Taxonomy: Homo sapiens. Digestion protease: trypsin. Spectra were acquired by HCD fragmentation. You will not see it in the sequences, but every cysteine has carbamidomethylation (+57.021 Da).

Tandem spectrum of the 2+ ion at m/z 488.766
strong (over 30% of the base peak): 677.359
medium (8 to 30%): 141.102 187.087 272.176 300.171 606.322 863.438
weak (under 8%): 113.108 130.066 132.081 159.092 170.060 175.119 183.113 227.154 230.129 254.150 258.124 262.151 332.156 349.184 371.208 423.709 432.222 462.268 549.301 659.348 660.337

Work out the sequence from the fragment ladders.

Neutral precursor mass: 975.517 Da, from m/z 488.766 at charge 2+.

y series, C-terminal end first, starting from the mass of water plus a proton (19.018):
y1 175.119: +156.101 = R
y2 262.151: +87.032 = S
y3 349.184: +87.033 = S
y4 462.268: +113.084 = L/I
y5 549.301: +87.033 = S
y6 606.322: +57.021 = G
y7 677.359: +71.037 = A
y8 863.438: +186.079 = W
Mass difference, last y ion to MH+: 113.09 = L/I

Series: b; read from: N-terminus; start: a proton (1.007):
b2 300.171: +299.164 = a gap that could be L/I + W
b3 371.208: +71.037 = A

The spectrum matches LWAGSLSSR, whose calculated mass is 975.514 Da. These steps cannot tell L from I.

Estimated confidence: 99%
Fragment annotation:
175.119: y1
262.151: y2
349.184: y3
462.268: y4
549.301: y5
606.322: y6
677.359: y7
863.438: y8
432.222: y8^2
300.171: b2
371.208: b3
332.156: y3-17
659.348: y7-18
660.337: y7-17
423.709: y8-17^2
272.176: a2
230.129: WA-28 internal
258.124: WA internal
159.092: W immonium